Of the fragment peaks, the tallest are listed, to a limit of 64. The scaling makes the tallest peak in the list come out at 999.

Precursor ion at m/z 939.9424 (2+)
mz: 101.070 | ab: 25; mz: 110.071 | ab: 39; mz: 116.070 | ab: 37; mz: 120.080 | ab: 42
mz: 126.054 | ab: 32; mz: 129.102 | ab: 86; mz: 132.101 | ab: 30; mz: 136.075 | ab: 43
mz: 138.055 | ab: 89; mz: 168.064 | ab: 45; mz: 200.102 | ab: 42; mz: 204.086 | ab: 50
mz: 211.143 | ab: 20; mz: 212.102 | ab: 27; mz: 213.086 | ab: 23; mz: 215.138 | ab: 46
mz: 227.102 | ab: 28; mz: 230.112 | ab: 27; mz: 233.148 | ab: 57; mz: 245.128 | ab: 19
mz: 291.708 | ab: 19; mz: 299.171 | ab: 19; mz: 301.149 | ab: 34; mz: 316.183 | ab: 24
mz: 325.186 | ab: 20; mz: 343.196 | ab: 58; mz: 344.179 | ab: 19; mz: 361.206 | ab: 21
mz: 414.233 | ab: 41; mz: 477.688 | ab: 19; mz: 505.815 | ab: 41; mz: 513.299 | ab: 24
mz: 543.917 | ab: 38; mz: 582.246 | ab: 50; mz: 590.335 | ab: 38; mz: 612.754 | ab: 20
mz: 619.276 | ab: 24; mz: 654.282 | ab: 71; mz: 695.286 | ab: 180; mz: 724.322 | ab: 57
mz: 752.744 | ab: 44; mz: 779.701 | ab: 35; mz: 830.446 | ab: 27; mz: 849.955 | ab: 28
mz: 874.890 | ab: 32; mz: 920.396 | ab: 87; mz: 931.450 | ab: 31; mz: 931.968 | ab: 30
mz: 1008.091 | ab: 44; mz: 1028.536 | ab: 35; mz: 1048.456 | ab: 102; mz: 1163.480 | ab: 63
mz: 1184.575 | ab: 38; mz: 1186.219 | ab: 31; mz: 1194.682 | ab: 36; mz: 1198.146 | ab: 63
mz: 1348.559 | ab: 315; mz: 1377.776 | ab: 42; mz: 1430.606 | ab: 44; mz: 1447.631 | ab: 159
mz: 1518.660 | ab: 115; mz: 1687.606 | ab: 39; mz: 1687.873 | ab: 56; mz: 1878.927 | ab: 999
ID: FPTAM(+15.99)MPQQDGQVAQTI
Certainty: tentative, 50%
Competing matches: FPTAMM(+15.99)PQQDGQVAQTI (tentative, 45%)
Same sequence; the site is what is uncertain.
Organism: Bos taurus
Explained peaks for the first candidate:
101.070	imm. Q
120.080	imm. F
132.101	y1
215.138	y2-H2O
233.148	y2
245.128	b2
299.171	int. QVA
301.149	int. AQT
343.196	y3-H2O
344.179	y3-NH3
361.206	y3
414.233	y4-H2O
513.299	y5-H2O
654.282	int. PQQDGQ
695.286	b6
920.396	b8
1048.456	b9
1163.480	b10
1184.575	y11
1348.559	b12
1430.606	b13-NH3
1447.631	b13
1518.660	b14

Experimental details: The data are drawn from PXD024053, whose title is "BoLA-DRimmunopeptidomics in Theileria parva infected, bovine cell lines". The sample analysed here came from Bos taurus. No protease digestion was performed before the peptides were measured.